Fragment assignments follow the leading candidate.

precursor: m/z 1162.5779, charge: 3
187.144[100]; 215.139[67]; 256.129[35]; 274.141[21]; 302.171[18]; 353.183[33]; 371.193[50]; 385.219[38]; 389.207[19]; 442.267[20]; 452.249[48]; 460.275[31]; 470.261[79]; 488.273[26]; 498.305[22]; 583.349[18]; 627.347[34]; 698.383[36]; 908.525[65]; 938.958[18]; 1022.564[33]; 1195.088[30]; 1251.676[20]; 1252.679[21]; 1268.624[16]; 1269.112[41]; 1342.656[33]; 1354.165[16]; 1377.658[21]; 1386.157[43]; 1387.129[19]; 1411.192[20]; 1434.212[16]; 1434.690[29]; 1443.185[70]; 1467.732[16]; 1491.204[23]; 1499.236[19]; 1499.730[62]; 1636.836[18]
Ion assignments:
  385.219 y3
  498.305 y4
  627.347 y5
  698.383 y6
  908.525 y8
  1022.564 y9
  1251.676 y11
  1269.112 y22^2+
  1342.656 y23^2+
  1386.157 y24^2+
  1443.185 y25^2+
  1499.730 y26^2+
  215.139 b2
  302.171 b3
  389.207 b4
  488.273 b5
  1354.165 y24-64^2+
  1377.658 y24-17^2+
  1491.204 y26-17^2+
  371.193 b4-18
  470.261 b5-18
  583.349 b6-18
  187.144 a2
  460.275 a5
  256.129 internal-SSV-18
  274.141 internal-SSV
  1252.679 y11 M+1
Peptide call: TLSSVINSFFGTN(+0.98)QLSQFM(+15.99)DQTNPLAEITHK
Reliability: 30%
Alternatives: TLSSVINSFFGTNQLSQ(+0.98)FM(+15.99)DQTNPLAEITHK, probability 20%; TLSSVINSFFGTNQLSQFM(+15.99)DQTNPLAEITHK picked at isotope +1, probability 10%; TLSSVINSFFGTNQ(+0.98)LSQFM(+15.99)DQTNPLAEITHK, probability 10%; something else, probability 30%
Measured neutral mass: 3484.712 Da

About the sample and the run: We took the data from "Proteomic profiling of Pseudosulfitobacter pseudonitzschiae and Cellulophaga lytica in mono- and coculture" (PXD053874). The study's record names Cellulophaga lytica and Pseudosulfitobacter pseudonitzschiae. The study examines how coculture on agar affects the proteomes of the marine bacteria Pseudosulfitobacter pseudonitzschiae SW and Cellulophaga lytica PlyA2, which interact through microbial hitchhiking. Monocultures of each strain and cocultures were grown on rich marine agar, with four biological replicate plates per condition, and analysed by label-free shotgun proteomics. Experimental condition: material: cells from agar colonies; medium: RMAR agar (1.2% agar). Digestion: trypsin. Fragmentation: HCD; instrument: Orbitrap Exploris 480.